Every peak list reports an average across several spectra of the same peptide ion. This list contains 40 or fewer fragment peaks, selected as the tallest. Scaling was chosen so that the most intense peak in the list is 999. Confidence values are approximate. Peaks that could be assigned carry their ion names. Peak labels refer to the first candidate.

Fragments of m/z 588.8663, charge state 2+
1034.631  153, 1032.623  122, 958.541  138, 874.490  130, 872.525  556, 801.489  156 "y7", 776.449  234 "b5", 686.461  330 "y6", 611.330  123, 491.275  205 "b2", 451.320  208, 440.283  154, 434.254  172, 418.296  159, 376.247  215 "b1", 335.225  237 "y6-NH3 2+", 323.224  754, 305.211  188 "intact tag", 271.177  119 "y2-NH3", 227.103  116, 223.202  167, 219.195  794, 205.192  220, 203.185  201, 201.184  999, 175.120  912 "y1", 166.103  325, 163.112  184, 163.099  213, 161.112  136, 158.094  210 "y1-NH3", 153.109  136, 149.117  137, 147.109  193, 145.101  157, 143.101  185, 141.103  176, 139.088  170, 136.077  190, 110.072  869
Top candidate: (itraq8)-ADTLAILR (prob. 0.99)
Modified residues: an iTRAQ 8-plex tag on the N-terminus | Molecular formula: C45[13C]7H93N14[15N]O15 | Theoretical neutral mass: 1175.7181 Da | Bonds covered: 4 of 7 | Order not fixed by the main ion series: T3-A5

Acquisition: Sample origin: Escherichia coli. Fragmented by HCD.